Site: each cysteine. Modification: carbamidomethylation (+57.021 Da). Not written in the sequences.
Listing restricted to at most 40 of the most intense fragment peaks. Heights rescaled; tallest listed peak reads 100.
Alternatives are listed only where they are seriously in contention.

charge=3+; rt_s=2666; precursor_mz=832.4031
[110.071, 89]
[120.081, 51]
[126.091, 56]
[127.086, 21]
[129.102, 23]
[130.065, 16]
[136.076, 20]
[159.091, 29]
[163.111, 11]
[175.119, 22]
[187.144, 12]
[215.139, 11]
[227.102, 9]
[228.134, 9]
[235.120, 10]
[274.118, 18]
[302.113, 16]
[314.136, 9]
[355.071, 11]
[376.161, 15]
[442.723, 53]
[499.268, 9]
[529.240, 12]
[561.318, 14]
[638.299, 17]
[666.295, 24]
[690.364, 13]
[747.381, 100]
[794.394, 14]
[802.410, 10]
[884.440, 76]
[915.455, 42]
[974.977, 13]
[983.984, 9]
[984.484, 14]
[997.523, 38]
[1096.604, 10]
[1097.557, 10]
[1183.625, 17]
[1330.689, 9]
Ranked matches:
1) DWGK[Acetyl]HPESWFSVLHGEILCR (high)
Elemental formula: C114H163N31O31S; Mass error: +0.9 ppm; Protein match: Methyltransferase domain-containing protein (SCO6510, Q9ZC03); Species: Streptomyces coelicolor; Order not shown by the fragments: D1-W2, G3-K4, P6-E7, S8-W9, S11-V12, I17-C19
Fragment ions: 110.071 = Imm-H; 120.081 = Imm-F; 126.091 = Imm-K(ac)-NH3; 159.091 = Imm-W; 175.119 = y1; 227.102 = PE internal; 228.134 = GK[Acetyl] internal; 235.120 = HP internal; 274.118 = a2; 302.113 = b2; 314.136 = PES internal; 442.723 = y7 2+; 499.268 = y8 2+; 529.240 = b4; 561.318 = y4; 666.295 = b5; 690.364 = y5; 747.381 = y6; 802.410 = y13 2+; 884.440 = y7; 915.455 = y15 2+; 974.977 = y16-H2O 2+; 983.984 = y16 2+; 984.484 = y16 2+ 13C; 997.523 = y8; 1183.625 = y10; 1330.689 = y11

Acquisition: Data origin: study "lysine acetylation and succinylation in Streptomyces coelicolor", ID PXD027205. The specimen is from Streptomyces coelicolor. Sample conditions: strain: M145; material: mycelium cells; medium: TSB with 50 mM glucose; time: log phase, 2 days. Digestion: trypsin. The instrument was Q Exactive HF-X, and the fragmentation method was HCD.